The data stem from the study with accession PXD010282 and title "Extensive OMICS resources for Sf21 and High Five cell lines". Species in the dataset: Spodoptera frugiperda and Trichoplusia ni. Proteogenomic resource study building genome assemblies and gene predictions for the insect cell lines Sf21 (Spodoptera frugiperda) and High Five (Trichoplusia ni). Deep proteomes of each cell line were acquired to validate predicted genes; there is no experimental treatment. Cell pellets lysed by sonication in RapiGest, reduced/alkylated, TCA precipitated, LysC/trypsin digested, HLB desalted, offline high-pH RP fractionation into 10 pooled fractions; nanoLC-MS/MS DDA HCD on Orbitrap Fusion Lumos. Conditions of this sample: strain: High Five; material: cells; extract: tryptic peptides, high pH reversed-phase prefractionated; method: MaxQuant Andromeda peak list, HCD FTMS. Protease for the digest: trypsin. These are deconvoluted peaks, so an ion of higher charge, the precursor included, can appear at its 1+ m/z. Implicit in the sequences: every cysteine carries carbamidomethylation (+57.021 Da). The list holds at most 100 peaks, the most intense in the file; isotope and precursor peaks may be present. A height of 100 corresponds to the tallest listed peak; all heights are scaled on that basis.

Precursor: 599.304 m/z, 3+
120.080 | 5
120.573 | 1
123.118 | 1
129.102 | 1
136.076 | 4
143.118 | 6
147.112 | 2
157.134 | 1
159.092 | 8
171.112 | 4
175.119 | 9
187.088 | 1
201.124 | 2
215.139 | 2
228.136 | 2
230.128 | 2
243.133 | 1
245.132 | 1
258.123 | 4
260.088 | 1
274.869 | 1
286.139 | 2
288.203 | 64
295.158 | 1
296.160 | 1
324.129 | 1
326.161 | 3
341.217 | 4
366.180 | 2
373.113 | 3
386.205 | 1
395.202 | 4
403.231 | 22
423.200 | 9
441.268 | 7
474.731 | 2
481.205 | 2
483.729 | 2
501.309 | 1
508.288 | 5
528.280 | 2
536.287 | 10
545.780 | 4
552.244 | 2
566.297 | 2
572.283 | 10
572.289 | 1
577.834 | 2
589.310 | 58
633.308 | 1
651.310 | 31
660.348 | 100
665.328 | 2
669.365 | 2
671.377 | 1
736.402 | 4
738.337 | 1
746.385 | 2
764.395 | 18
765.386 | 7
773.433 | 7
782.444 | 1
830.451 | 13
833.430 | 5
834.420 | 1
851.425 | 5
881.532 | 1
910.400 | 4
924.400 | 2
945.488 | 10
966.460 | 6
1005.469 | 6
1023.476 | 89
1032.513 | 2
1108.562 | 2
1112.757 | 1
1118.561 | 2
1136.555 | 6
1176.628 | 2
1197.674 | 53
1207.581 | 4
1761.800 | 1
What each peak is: y1 (175.119) | y2 (288.203) | y3 (403.231) | y4 (589.310) | y4(2+) (295.158) | y5 (660.348) | y6 (773.433) | y7 (830.451) | y8 (945.488) | y9 (1032.513) | b2 (171.112) | b3 (286.139) | b4 (423.200) | b5 (536.287) | b6 (651.310) | b6(2+) (326.161) | b7 (764.395) | b8 (851.425) | b9 (966.460) | b9(2+) (483.729) | b10 (1023.476) | b11 (1136.555) | b12 (1207.581) | y3-NH3 (386.205) | y4-NH3 (572.283) | b6-H2O (633.308) | b7-H2O (746.385) | b8-H2O (833.430) | b9-H2O(2+) (474.731) | b10-H2O (1005.469) | b11-H2O (1118.561) | a2 (143.118) | a4 (395.202) | a5 (508.288) | a7 (736.402) | a11 (1108.562) | internal IS (201.124) | internal AW-CO (230.128) | internal AW (258.123) | internal SN[+0.9840]G (260.088) | internal ADH (324.129) | internal DHI (366.180) | internal DHID (481.205) | imm. W (159.092)
Top candidate: VADHIDISN[+0.9840]GLAWDLR (prob. 99%)
Mods: deamidation on N9 | Chemical formula: C79H122N22O26 | Calculated mass: 1794.8901 Da | Backbone bonds with an ion: 14 of 15 | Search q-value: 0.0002 | Source protein: Regucalcin (LOC113500261, A0A7E5W7X7) | Order not shown by the fragments: V1-A2